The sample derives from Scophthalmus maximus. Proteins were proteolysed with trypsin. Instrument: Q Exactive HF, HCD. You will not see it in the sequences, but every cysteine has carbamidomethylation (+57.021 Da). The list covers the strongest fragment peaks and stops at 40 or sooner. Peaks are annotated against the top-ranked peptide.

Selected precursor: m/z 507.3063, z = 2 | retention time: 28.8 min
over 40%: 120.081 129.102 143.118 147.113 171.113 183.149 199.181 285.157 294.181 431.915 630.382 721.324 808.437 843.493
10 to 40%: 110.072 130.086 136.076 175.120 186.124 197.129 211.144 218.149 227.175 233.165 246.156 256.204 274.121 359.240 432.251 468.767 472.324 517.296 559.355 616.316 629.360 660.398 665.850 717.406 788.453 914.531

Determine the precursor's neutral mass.
From (m/z − 1.00728) × 2 we get 1012.598 Da.

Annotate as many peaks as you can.
129.102 y1-H2O, 130.086 y1-NH3, 143.118 a2, 147.113 y1, 171.113 b2, 218.149 y2, 285.157 b3, 517.296 y5, 630.382 y6, 843.493 y8, 914.531 y9

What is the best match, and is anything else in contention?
{"VANVIAEVAK": "probable"}

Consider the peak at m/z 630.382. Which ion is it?
m/z 630.382 is due to y6, that is, the last 6 residues (IAEVAK), charge 1+.

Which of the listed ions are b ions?
b2 and b3.